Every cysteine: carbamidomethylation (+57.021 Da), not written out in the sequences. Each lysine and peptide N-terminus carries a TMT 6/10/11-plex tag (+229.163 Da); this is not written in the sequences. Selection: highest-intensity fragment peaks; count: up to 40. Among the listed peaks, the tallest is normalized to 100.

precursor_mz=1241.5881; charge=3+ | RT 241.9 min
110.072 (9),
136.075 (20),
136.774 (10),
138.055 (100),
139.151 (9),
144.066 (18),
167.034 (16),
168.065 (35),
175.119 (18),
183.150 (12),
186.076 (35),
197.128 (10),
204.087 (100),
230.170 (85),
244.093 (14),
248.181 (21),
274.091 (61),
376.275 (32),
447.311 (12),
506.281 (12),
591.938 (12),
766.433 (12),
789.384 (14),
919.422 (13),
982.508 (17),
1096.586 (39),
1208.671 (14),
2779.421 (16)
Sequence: EFIFSELLANLYSCGDQNTLMEESAEQAQR
Conf.: tentative
Interpreted peaks: 230.170 [intact tag] | 136.075 [Imm-Y] | 175.119 [y1] | 982.508 [b6] | 789.384 [y7] | 1208.671 [b8] | 506.281 [b2] | 766.433 [b4]

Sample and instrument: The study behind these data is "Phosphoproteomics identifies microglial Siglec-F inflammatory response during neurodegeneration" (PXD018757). The sample under study is from Mus musculus. enzyme=trypsin. Frag. method: HCD.